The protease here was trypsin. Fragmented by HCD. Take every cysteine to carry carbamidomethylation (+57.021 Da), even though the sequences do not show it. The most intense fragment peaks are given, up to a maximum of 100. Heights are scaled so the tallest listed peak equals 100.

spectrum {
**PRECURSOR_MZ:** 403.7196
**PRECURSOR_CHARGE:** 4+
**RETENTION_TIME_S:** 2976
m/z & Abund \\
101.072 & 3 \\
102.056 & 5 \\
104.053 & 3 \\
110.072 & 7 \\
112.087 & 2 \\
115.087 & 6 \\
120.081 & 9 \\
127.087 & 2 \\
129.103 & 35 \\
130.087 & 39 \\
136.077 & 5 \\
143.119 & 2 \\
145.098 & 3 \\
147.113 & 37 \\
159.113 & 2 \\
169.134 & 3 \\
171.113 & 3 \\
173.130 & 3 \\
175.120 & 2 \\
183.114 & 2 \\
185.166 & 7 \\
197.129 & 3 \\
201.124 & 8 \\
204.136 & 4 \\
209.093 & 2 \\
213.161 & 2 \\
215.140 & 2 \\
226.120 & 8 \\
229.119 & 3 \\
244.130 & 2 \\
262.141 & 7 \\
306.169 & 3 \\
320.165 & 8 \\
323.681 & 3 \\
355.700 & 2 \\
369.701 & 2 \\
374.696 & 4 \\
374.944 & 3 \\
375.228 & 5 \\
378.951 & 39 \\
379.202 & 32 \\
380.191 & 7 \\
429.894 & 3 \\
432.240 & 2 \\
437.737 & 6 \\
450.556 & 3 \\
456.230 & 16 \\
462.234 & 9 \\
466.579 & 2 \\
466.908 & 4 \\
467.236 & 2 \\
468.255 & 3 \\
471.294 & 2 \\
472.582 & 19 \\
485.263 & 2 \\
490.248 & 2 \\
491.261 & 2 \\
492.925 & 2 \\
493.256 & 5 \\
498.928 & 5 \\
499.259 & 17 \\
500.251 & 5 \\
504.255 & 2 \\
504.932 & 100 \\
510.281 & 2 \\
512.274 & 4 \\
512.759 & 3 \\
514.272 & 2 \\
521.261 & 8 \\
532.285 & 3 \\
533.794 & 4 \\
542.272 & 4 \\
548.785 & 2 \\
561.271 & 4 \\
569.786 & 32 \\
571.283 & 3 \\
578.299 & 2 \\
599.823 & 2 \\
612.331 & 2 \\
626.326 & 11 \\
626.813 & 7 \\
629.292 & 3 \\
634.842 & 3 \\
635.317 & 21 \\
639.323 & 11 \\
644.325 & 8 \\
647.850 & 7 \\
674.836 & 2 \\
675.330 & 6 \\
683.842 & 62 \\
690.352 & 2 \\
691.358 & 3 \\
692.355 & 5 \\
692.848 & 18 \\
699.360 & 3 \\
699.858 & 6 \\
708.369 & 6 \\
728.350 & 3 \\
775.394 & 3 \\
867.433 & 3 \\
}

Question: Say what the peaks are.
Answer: imm Q at 101.072, imm E at 102.056, imm R-NH3 at 112.087, y1-H2O at 129.103, y1-NH3 at 130.087, y1 at 147.113, a2 at 169.134, b2 at 197.129, y2-H2O at 244.130, y2 at 262.141, y5++ at 323.681, b7++ at 369.701, y3 at 375.228, y13++++ at 378.951, y13++++ isotope at 379.202, y11+++ at 429.894, y7++ at 437.737, y12+++ at 472.582, y4 at 490.248, y8-H2O++ at 493.256, int. VERD at 500.251, y13+++ at 504.932, int. PQRAG at 510.281, int. PQRAGE at 639.323, y12-H2O++ at 699.360, y12-NH3++ at 699.858, y12++ at 708.369, y6 at 775.394

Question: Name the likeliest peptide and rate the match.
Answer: VPQRAGEVERDLDK (99%)